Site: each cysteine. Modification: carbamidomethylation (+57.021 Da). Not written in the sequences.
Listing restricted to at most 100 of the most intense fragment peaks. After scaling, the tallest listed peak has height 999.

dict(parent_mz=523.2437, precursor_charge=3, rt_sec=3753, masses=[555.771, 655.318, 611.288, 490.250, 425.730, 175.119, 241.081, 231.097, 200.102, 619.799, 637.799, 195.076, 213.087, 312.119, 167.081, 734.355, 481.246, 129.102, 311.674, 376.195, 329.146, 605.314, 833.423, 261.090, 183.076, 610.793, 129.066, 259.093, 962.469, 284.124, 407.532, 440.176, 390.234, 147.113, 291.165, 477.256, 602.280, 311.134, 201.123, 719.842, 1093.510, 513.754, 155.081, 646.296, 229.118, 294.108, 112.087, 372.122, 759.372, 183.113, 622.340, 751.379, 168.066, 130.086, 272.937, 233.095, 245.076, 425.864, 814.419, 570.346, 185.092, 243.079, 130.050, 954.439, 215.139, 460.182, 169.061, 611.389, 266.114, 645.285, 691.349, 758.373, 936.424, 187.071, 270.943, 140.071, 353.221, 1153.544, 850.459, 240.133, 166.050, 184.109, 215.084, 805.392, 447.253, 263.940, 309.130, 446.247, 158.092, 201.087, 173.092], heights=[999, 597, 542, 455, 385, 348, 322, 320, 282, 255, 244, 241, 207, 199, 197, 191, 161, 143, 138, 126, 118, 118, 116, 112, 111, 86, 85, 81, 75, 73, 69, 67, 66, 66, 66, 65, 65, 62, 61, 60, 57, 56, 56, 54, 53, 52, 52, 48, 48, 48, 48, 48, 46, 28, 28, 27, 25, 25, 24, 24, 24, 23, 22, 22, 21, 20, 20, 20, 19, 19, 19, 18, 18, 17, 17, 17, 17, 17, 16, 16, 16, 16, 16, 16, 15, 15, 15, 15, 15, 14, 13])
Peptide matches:
- EEAQMEVEQYRR [0.99]
Mods: none | Chemical formula: C64H102N20O24S | Precursor error: -0.2 ppm | Explained intensity: 73% | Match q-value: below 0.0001 | Precursor neutral mass: 1566.709 Da | Order not fixed by the main ion series: Q9-R11
Ion assignments:
imm(R-NH3): 112.087
y1-NH3: 158.092
int(EA-CO): 173.092
y1: 175.119
int(EA-H2O): 183.076
int(AQ): 200.102
int(EA): 201.087
int(EV-CO): 201.123
int(EV): 229.118
a2: 231.097
int(ME-CO): 233.095
b2-H2O: 241.081
int(ME-H2O): 243.079
b2: 259.093
int(ME): 261.090
int(EAQ-H2O): 311.134
y4 2+: 311.674
b3-H2O: 312.119
int(EAQ): 329.146
y5 2+: 376.195
y6 2+: 425.730
b4-H2O: 440.176
int(EAQM): 460.182
y3-NH3: 477.256
y7-H2O 2+: 481.246
y7 2+: 490.250
y8 2+: 555.771
y4-NH3: 605.314
y9-H2O 2+: 610.793
y9-NH3 2+: 611.288
y9 2+: 619.799
y4: 622.340
y10 2+: 655.318
y11 2+: 719.842
y5-NH3: 734.355
y5: 751.379
y6-NH3: 833.423
y6: 850.459
y7-NH3: 962.469
y8-NH3: 1093.510

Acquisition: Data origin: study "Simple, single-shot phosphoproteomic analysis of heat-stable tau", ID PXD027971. Species in the dataset: Macaca mulatta and Rattus norvegicus. Sample conditions: material: dorsolateral prefrontal cortex; time: 25.3 years of age; age group: aged; extract: heat-stable fraction, total lysate (unenriched). The digesting enzyme was trypsin. Measurements were performed with Q Exactive as the instrument.